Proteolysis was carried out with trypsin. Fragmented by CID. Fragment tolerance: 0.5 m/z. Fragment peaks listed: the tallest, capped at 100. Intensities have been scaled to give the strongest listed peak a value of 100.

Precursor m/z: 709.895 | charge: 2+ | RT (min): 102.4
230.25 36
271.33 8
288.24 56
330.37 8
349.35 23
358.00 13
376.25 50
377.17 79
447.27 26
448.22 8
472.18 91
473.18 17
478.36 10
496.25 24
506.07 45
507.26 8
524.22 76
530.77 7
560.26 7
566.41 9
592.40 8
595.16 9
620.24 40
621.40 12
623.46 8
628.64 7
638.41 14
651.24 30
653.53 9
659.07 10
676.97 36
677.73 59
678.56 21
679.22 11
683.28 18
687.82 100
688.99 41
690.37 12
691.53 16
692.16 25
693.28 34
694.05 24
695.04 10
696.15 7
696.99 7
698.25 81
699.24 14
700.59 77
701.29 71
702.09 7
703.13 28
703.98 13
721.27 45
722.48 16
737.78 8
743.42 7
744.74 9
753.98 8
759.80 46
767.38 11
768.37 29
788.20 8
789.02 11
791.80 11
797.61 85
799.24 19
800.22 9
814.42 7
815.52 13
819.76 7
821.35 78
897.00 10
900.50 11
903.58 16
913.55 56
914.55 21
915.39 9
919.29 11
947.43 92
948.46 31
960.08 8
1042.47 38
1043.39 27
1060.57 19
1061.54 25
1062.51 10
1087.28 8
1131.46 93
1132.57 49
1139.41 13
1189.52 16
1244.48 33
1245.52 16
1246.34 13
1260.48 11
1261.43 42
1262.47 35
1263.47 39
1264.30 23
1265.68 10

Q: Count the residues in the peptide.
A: The peptide has 10 residues.

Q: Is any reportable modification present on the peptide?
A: Yes, modified as follows: a TMT 6/10/11-plex tag on the N-terminus.

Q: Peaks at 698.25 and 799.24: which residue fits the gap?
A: The difference is 100.99, which corresponds to threonine (T), residue mass 101.05.

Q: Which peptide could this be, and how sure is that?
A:
1. [+229.1629]-FENTPEIAIR | 0.99

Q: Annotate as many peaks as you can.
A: y(2)+ (288.24), y(4)+ (472.18), y(6)+ (698.25), y(7)+ (799.24), y(8)+ (913.55), y(9)+ (1042.47), b(1)+ (377.17), b(2)+ (506.07), b(3)+ (620.24), b(4)+ (721.27), b(6)+ (947.43), b(7)+ (1060.57), b(8)+ (1131.46), b(9)+ (1244.48), a(2)+ (478.36), a(3)+ (592.40), parent-H2O++ (700.59), y(4)+ isotope (473.18), b(2)+ isotope (507.26), b(3)+ isotope (621.40), y(6)+ isotope (699.24), y(7)+ isotope (800.22), y(8)+ isotope (914.55), b(6)+ isotope (948.46), y(9)+ isotope (1043.39), b(8)+ isotope (1132.57), b(9)+ isotope (1245.52)

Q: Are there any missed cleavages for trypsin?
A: Zero.